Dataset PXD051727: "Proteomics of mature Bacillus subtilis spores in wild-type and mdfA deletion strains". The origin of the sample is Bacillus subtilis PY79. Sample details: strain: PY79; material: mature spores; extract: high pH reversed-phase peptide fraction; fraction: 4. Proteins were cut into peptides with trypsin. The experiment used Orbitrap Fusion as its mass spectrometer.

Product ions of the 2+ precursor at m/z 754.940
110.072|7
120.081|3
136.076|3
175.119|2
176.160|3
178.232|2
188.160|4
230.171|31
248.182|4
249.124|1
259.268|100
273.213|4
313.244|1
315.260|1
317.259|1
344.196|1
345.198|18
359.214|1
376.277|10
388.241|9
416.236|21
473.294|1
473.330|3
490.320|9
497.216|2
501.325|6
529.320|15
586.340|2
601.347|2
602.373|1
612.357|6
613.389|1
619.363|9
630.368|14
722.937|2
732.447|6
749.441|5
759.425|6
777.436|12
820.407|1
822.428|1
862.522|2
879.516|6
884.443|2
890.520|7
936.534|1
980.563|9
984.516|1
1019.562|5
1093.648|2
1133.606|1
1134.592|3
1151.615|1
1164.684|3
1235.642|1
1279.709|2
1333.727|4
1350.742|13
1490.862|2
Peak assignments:
m/z 120.081: imm F
m/z 230.171: tag ion
m/z 249.124: internal TF
m/z 345.198: b1
m/z 376.277: y1
m/z 388.241: a2
m/z 416.236: b2
m/z 473.294: y2-NH3
m/z 490.320: y2
m/z 501.325: a3
m/z 529.320: b3
m/z 601.347: y3-H2O
m/z 602.373: a4
m/z 612.357: b4-H2O
m/z 619.363: y3
m/z 630.368: b4
m/z 732.447: y4
m/z 749.441: a5
m/z 759.425: b5-H2O
m/z 777.436: b5
m/z 862.522: a6
m/z 879.516: y5
m/z 890.520: b6
m/z 980.563: y6
m/z 1019.562: b7
m/z 1093.648: y7
m/z 1133.606: b8
m/z 1164.684: y8
Suggested sequence: (+229.16)-DAITFIENK(+229.16) - near certain
PTMs: a TMT 6/10/11-plex tag on the N-terminus and a TMT 6/10/11-plex tag on K9 | Molecular formula: C63[13C]8H115N13[15N]2O20 | Matched intensity: 56% | From protein: Uncharacterized protein YyaL (yyaL, P37512) | Residues: 447-455 | Organism: Bacillus subtilis | Measured neutral mass: 1507.865 Da | Order not shown by the fragments: none